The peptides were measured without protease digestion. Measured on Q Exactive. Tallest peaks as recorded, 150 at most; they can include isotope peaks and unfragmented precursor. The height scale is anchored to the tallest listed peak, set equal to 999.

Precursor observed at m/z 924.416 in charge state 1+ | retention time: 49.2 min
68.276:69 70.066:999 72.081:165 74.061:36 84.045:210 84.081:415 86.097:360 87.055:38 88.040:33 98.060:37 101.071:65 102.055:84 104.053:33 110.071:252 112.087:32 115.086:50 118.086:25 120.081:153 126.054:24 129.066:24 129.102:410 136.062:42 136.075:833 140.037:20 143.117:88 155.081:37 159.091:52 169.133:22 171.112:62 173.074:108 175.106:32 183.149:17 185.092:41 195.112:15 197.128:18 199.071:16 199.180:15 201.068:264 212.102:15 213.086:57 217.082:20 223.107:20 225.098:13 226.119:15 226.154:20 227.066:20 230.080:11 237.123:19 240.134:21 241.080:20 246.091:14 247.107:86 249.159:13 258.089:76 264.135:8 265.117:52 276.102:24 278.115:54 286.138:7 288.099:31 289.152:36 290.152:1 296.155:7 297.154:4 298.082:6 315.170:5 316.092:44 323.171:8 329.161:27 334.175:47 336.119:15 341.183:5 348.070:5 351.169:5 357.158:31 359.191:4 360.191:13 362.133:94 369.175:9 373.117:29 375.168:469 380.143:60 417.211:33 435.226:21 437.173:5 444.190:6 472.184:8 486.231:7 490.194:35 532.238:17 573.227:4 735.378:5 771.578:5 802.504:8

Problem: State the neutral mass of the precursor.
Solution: Take the m/z, subtract 1.00728, multiply what remains by 1, and you get 923.409 Da.

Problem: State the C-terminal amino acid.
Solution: Valine, V.

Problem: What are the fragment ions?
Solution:
118.086,y1 +V
175.106,y2 +G
278.115,y3 +C
375.168,y4 +P
490.194,y5 +D
171.112,b2 +GL
334.175,b3 +Y
435.226,b4 +T
357.158,y4-H2O
472.184,y5-H2O
573.227,y6-H2O
417.211,b4-H2O
532.238,b5-H2O
143.117,a2
173.074,int PC-CO
185.092,int DP-CO
199.071,int TD-H2O
201.068,int PC
213.086,int DP
217.082,int TD
237.123,int YT-CO
247.107,int YT-H2O
258.089,int PCG
265.117,int YT
316.092,int DPC
362.133,int YTD-H2O
373.117,int DPCG
380.143,int YTD
70.066,immonium P
72.081,immonium V
74.061,immonium T
86.097,immonium L/I
88.040,immonium D
136.075,immonium Y

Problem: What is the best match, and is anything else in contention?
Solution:
  GLYTDPCGV (confidence 99%)